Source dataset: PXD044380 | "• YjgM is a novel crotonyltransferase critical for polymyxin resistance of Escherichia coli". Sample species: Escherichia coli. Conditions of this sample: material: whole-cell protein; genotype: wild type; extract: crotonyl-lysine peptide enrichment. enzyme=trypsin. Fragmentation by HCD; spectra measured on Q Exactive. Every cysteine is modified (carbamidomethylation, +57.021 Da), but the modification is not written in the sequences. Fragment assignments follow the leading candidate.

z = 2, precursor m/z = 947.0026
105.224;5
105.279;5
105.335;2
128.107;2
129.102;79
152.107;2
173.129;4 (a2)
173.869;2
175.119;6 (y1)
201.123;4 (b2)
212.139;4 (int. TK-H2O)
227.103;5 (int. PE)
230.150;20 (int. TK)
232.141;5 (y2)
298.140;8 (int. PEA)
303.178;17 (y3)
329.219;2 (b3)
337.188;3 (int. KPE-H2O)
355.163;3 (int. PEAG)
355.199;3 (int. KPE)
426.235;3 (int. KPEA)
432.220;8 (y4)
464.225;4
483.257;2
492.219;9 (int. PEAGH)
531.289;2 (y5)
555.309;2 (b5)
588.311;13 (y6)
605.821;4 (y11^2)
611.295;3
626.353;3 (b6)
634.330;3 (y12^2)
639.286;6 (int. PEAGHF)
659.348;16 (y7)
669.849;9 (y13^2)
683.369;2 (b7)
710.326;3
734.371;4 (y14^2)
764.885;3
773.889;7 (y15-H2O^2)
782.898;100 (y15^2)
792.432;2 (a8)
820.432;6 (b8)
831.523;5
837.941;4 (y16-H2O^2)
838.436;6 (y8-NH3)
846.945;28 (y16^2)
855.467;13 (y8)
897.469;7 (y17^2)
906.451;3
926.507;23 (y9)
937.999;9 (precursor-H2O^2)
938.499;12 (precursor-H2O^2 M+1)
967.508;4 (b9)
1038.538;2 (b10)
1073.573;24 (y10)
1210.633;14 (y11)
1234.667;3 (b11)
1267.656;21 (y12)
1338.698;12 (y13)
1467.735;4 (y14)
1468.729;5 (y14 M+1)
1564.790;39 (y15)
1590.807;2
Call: VTKPEAGHFAK(cr)AGVEAGR (near certain)
Chemical formula: C84H133N25O25 | Calculated mass: 1891.9904 Da | Backbone bonds with an ion: 17 of 17 | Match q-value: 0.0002 | Neutral mass: 1891.991 Da | Residues whose order the peaks leave open: none